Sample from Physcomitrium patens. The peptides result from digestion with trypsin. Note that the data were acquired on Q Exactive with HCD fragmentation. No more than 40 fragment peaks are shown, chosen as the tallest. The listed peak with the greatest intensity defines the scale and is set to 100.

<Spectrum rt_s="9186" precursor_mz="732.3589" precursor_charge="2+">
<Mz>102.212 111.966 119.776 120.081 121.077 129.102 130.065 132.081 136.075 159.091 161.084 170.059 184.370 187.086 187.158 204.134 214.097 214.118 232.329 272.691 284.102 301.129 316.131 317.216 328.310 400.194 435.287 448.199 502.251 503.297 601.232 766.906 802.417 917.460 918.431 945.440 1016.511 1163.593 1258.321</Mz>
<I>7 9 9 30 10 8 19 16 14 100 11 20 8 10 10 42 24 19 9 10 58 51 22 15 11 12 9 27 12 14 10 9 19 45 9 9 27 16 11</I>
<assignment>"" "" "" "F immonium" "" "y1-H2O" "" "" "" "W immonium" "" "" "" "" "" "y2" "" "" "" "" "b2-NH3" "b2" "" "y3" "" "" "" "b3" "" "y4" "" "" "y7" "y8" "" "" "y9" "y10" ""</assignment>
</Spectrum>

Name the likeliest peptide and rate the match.
  WNFVDGNQWIGK | firm, 99%

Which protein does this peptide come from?
Pectinesterase (LOC112277451, A0A2K1IDC6), residues 363 to 374.

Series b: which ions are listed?
b2 and b3.

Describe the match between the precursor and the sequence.
Computed m/z 732.3570, giving +2.7 ppm error.

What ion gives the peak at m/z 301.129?
m/z 301.129 = b2; the first 2 residues (WN), charge 1+.